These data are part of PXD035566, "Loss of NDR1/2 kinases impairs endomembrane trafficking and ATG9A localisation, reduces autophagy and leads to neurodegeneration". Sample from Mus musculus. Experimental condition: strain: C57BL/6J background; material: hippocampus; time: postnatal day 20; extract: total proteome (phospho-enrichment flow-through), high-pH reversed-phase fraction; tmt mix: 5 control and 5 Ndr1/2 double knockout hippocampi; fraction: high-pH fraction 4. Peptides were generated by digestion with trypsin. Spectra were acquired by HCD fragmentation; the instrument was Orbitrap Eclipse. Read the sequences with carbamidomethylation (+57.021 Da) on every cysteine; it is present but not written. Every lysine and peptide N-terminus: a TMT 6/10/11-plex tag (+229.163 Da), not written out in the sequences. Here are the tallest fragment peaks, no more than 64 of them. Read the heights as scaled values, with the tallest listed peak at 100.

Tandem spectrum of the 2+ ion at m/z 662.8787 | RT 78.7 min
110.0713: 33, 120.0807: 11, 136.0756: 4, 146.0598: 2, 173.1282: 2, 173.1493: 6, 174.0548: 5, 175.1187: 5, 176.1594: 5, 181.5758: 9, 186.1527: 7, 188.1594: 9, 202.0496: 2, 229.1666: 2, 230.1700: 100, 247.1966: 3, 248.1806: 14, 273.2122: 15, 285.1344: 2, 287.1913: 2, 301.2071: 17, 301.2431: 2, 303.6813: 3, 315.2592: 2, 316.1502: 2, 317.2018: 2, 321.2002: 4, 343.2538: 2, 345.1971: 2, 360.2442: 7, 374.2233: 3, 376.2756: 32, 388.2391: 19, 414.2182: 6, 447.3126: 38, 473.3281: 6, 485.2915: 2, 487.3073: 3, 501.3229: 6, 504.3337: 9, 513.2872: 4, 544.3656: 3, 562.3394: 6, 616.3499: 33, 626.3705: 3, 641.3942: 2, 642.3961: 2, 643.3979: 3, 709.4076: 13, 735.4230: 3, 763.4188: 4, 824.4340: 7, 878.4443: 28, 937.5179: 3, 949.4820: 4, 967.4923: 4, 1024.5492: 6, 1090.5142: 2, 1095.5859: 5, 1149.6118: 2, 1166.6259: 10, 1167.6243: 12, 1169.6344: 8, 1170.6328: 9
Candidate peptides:
1. ASLDFDAK | very strong
PTMs: only the fixed ones
Formula: C54[13C]8H99N11[15N]2O18
Bonds covered: 7 of 7
Protein match: PH and SEC7 domain-containing protein 3 (Psd3, Q2PFD7)
Measured neutral mass: 1323.743 Da
Residues whose order the peaks leave open: none
Peak labels:
- y1, 376.2756
- y2, 447.3126
- y3, 562.3394
- y4, 709.4076
- y5, 824.4340
- y6, 937.5179
- y7, 1024.5492
- b1, 301.2071
- b2, 388.2391
- b3, 501.3229
- b4, 616.3499
- b5, 763.4188
- b6, 878.4443
- b7, 949.4820
- a1, 273.2122
- a2, 360.2442
- a3, 473.3281
- a5, 735.4230
- internal-SLD, 316.1502
- F immonium, 120.0807
- cleaved tag, 230.1700